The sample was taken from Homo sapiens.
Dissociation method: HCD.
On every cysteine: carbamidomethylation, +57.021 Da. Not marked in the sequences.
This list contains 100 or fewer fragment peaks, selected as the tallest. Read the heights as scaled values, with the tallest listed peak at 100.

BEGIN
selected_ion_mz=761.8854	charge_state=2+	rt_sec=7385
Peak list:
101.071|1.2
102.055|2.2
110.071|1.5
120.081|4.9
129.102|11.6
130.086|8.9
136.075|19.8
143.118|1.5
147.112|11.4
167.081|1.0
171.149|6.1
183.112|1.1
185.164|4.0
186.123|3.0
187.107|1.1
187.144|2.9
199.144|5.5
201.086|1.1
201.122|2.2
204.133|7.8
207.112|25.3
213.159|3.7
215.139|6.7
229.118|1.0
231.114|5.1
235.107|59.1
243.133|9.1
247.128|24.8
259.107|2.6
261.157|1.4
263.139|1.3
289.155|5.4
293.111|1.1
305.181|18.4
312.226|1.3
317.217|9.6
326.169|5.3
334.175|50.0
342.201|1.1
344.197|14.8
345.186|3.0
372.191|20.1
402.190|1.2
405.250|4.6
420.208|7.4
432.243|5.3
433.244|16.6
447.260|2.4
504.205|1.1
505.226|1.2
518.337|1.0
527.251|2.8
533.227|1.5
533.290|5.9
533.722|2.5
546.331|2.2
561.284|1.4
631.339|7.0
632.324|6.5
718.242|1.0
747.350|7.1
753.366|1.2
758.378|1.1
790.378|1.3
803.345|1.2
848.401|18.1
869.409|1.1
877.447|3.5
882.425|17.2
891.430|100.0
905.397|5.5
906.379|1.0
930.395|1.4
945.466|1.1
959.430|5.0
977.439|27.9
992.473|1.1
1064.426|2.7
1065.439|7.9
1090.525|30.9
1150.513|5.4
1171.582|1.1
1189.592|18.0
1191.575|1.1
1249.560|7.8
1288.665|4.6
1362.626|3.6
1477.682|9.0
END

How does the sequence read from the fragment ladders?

The precursor appears at m/z 761.8854 with charge 2+; its neutral mass is 1521.756 Da.

y ions, from the C-terminus, starting at water plus a proton (19.018):
y1 147.112: +128.094 = K
y3 317.217: +170.105 = perhaps A + V, or G + L/I (order unknown)
y4 432.243: +115.026 = D
y5 561.284: +129.041 = E
y6 632.324: +71.040 = A
y7 747.350: +115.026 = D
y8 848.401: +101.051 = T
y9 977.439: +129.038 = E
y10 1090.525: +113.086 = L/I
y11 1189.592: +99.067 = V
y12 1288.665: +99.073 = V
How far from the last y ion to MH+? 234.10 = perhaps A + Y, or F + S, or H + P (order unknown)

b ladder, read from the N-terminal end, beginning with a proton (1.007):
b2 235.107: +234.100 = perhaps A + Y, or F + S, or H + P (order unknown)
b3 334.175: +99.068 = V
b4 433.244: +99.069 = V
b5 546.331: +113.087 = L/I

So far the sequence reads {234.100}VVLETDAED{170.105}K, with masses in place of the unread parts. L is written for L/I.

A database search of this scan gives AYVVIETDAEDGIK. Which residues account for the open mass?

234.100 = AY (calculated 234.100)
170.105 = GI (calculated 170.106)
The whole peptide comes to 1521.756 Da, against 1521.756 measured.

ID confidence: 95%
Peaks accounted for:
mz,ion
235.107,b2
334.175,b3
1090.525,y10
977.439,y9
207.112,a2
136.075,Imm-Y
848.401,y8
1189.592,y11
433.244,b4
129.102,y1-H2O
147.112,y1
317.217,y3
243.133,internal IE
130.086,y1-NH3
747.350,y7
215.139,internal IE-CO
632.324,y6
171.149,internal VV-CO
199.144,internal VV
432.243,y4
959.430,y9-H2O
405.250,a4
1288.665,y12
185.164,internal VI-CO
213.159,internal VI
546.331,b5
102.055,Imm-E
561.284,y5
312.226,internal VVI
263.139,internal YV
753.366,parent-NH3++
1171.582,y11-H2O
342.201,internal VIE
201.086,internal AE